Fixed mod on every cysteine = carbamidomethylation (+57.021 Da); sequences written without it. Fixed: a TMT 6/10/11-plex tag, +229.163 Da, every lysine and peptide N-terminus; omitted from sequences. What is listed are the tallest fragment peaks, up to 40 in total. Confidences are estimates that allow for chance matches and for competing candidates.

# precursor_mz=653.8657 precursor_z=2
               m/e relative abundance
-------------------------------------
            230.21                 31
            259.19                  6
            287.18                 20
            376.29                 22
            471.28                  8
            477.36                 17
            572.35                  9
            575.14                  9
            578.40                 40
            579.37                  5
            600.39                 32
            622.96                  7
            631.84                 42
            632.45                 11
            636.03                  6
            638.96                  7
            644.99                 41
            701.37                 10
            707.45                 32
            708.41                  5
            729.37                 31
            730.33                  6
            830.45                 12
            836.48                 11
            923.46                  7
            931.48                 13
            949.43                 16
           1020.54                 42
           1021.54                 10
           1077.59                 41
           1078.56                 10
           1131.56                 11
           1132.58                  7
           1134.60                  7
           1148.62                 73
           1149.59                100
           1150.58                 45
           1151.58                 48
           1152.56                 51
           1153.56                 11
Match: GPSEETTK, probability 99%
PTMs: only the fixed ones
Molecular formula: C50[13C]8H97N11[15N]2O20
Intensity explained: 42%
Bond coverage: 7 of 7
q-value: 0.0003
Source protein: Insulin-like growth factor-binding protein 6 (Igfbp6, P47880)
Organism: Mus musculus
Precursor neutral mass: 1305.717 Da
Order taken from the database: none
Ions assigned:
259.19 a(1)
287.18 b(1)
376.29 y(1)
471.28 b(3)
477.36 y(2)
572.35 a(4)
578.40 y(3)
579.37 y(3) isotope
600.39 b(4)
644.99 precursor-H2O++
701.37 a(5)
707.45 y(4)
708.41 y(4) isotope
729.37 b(5)
730.33 b(5) isotope
830.45 b(6)
836.48 y(5)
923.46 y(6)
931.48 b(7)
1020.54 y(7)
1021.54 y(7) isotope

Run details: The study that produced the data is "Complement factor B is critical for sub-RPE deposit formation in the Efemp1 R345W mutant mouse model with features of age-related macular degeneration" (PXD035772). The biological source of the sample is Mus musculus. Proteins were proteolysed with trypsin. Instrument = Orbitrap Fusion Lumos; fragmentation = CID. Fragment tolerance: 0.5 m/z.